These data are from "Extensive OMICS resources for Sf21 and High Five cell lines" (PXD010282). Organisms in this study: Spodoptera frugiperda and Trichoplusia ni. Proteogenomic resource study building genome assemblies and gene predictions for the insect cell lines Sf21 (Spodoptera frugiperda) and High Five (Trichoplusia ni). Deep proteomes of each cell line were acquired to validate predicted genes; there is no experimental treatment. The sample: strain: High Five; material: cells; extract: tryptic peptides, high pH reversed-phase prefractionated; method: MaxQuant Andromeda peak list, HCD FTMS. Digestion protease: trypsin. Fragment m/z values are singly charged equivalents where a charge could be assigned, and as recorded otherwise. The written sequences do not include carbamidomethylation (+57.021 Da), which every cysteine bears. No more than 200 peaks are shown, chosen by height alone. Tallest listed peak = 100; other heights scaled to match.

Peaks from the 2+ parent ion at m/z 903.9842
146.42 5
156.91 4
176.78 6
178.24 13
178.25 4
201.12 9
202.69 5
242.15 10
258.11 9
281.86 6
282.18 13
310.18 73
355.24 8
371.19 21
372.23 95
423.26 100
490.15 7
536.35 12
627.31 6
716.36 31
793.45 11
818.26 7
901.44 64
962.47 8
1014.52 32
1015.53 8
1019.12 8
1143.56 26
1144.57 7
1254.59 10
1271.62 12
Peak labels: 372.23 -> y4 | 716.36 -> y7 | 901.44 -> y9 | 1014.52 -> y10 | 1143.56 -> y11 | 1271.62 -> y12 | 310.18 -> b3 | 423.26 -> b4 | 536.35 -> b5 | 793.45 -> b7 | 201.12 -> y2-NH3 | 1254.59 -> y12-NH3 | 627.31 -> y12-H2O++ | 282.18 -> a3 | 242.15 -> int. LQ | 258.11 -> int. QE | 355.24 -> int. LLQ | 371.19 -> int. LQE
Call: LN(-17.03)VLLQEIGQSQEPGAK
Confidence: favoured
Could also be: none
Observed mass: 1805.954 Da